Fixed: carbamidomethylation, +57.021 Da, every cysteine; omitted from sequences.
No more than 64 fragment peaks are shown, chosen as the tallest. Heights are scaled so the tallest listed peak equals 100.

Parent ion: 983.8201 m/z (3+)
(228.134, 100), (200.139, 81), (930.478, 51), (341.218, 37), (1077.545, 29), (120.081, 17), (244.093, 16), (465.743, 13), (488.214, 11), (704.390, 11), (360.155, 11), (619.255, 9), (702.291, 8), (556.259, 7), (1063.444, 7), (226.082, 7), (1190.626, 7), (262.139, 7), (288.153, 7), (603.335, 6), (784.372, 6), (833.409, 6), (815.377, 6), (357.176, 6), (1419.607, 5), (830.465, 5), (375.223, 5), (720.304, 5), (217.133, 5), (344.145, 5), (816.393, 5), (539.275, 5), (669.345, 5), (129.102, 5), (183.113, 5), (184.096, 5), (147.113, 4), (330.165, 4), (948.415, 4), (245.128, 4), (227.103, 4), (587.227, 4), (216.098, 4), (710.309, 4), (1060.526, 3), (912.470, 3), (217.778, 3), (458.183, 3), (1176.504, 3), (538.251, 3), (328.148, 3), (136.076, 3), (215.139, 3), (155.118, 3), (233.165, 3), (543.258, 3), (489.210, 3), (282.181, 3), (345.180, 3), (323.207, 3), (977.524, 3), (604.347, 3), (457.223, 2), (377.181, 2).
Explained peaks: 147.113 y1 +K; 262.139 y2 +D; 375.223 y3 +L; 603.335 y4 +K[Succinyl]; 930.478 y7 +PET; 465.743 y7(2+); 1077.545 y8 +F; 539.275 y8(2+); 1190.626 y9 +I; 228.134 b2 +NI; 341.218 b3 +I; 129.102 y1-H2O; 816.393 y6-NH3; 912.470 y7-H2O; 323.207 b3-H2O; 200.139 a2; 215.139 TI internal; 216.098 DQ-CO internal; 217.133 PF-CO internal; 227.103 PE internal; 244.093 DQ internal; 245.128 PF internal; 328.148 PET internal; 330.165 TK[Succinyl] internal; 344.145 IDD internal; 357.176 LNE internal; 360.155 PFD internal; 488.214 PFDQ internal; 556.259 PETK[Succinyl] internal; 619.255 PFDQM internal; 669.345 PETK[Succinyl]L internal; 720.304 PFDQMT internal; 784.372 PETK[Succinyl]LD internal; 120.081 imm(F)
Candidates:
- NIIPFDQMTIDDLNEIFPETK[Succinyl]LDK - 99%
Modified residues: succinylation on K21
Error: +0.7 ppm
Backbone bonds with an ion: 9 of 23
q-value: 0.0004
Source protein: ATP synthase peripheral stalk subunit d, mitochondrial (Atp5pd, Q9DCX2)
Position in protein: 124-147
Taxon: Mus musculus
Measured neutral mass: 2948.438 Da

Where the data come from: Sample species: Mus musculus. Conditions of this sample: strain: C57BL/6; material: brain tissue; treatment: sham (saline injection); time: 3 days after surgery; extract: succinyllysine-enriched peptides. Proteolytic enzyme: trypsin. The instrument was Q Exactive HF, and the fragmentation method was HCD.